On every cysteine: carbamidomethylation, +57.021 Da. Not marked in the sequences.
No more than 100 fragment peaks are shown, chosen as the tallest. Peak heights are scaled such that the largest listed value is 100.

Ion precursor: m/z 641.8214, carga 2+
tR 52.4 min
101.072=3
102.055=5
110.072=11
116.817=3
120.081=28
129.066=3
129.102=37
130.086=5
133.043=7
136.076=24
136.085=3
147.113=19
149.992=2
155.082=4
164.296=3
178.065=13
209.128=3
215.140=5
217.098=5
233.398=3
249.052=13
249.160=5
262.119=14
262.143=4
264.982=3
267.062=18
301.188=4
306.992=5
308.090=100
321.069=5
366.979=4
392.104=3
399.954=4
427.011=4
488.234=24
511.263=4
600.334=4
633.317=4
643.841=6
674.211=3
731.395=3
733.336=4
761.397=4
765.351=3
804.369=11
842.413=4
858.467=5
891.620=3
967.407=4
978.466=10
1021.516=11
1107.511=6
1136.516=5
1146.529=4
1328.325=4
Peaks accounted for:
y1	147.113
y2	262.143
y4	488.234
y7	858.467
b2	262.119
b8	1021.516
b8(2+)	511.263
b9	1136.516
y1-H2O	129.102
y1-NH3	130.086
p-NH3(2+)	633.317
immonium E	102.055
immonium F	120.081
immonium Y	136.076
First choice: FNYEIKPEDK
Match confidence: 0.98
Modified residues: none; Chemical formula: C59H87N13O19; Error: +3.2 ppm; Bonds covered: 5 of 9; Neutral mass: 1281.628 Da; Peptide ends: one end was not made by the enzyme; Order not shown by the fragments: F1-N2, E4-K6, P7-E8

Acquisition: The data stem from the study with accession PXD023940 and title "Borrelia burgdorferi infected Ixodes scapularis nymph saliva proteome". Conditions of this sample: organism: Ixodes scapularis; material: saliva. Protease: trypsin. Instrument | Q Exactive.